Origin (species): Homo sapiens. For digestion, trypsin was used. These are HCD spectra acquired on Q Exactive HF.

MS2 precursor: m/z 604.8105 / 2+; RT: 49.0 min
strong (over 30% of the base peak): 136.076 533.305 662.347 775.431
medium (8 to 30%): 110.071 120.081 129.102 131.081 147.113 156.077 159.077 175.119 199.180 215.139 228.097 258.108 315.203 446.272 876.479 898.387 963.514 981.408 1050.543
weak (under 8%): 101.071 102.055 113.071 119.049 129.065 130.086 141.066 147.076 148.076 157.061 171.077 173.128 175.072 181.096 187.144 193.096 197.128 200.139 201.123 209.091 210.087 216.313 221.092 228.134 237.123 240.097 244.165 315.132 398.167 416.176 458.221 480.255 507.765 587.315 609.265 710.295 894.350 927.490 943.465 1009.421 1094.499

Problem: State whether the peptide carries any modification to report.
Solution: No.

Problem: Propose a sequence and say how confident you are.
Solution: ASSSTLESGTLR, probability 0.99

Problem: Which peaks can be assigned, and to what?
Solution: 175.12 y1, 446.27 y4, 533.31 y5, 662.35 y6, 775.43 y7, 876.48 y8, 963.51 y9, 1050.54 y10, 159.08 b2, 141.07 b2-H2O, 228.10 b3-H2O, 315.13 b4-H2O, 416.18 b5-H2O, 131.08 a2, 147.08 int SS-CO, 157.06 int SS-H2O, 175.07 int SS, 187.14 int TL-CO, 197.13 int TL-H2O, 215.14 int TL, 102.06 imm E

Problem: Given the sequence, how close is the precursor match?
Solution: Against the calculated m/z of 604.8095, the error is +1.7 ppm.

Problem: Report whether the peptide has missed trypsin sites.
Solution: None present.

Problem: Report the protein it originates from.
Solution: Tubby protein homolog (TUB, P50607), residues 353 to 364.

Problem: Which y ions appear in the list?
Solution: y1, y4, y5, y6, y7, y8, y9 and y10.